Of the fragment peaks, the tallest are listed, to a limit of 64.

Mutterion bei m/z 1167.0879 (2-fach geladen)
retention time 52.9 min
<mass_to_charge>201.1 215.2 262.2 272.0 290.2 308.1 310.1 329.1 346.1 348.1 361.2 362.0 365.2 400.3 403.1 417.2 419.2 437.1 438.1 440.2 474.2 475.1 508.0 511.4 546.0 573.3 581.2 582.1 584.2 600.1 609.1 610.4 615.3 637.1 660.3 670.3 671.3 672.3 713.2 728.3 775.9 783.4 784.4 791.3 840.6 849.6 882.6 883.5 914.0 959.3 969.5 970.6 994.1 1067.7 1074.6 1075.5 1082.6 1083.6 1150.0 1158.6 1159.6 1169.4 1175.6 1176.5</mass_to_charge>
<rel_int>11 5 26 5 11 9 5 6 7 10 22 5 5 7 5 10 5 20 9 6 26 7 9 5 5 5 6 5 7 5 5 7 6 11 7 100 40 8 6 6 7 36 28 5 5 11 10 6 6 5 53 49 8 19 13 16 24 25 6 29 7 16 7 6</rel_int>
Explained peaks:
262.2,y(2) +SR
361.2,y(3) +V
474.2,y(4) +L
573.3,y(5) +V
670.3,y(6) +P
783.4,y(7) +L
882.6,y(8) +V
969.5,y(9) +S
1082.6,y(10) +I
610.4,y(11)^2 +H
201.1,b(2) +AE
348.1,b(3) +F
508.0,b(4) +C[+57.0215]
637.1,b(5) +E
609.1,a(5)
362.0,y(3) 13C
475.1,y(4) 13C
671.3,y(6) 13C
883.5,y(8) 13C
Best match: AEFC[+57.0215]EFSGEGHISVLPVLVSR
Match confidence: high
Calculated mass: 2332.1522 Da | Mass error: +3.9 ppm | Bond coverage: 14 of 20 | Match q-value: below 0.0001 | Source protein: Ferri-bacillibactin esterase BesA (besA, O32102) | Residues the ladder does not order: A1-E2, F6-G10, S20-R21

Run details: Sample species: Bacillus subtilis subsp. subtilis NCIB 3610 = ATCC 6051 = DSM 10. Sample details: strain: NCIB 3610; material: pellicle biofilm cells; time: 28 h. The digest was prepared with trypsin. Dissociation method: HCD. Fragment tolerance: 0.5 m/z.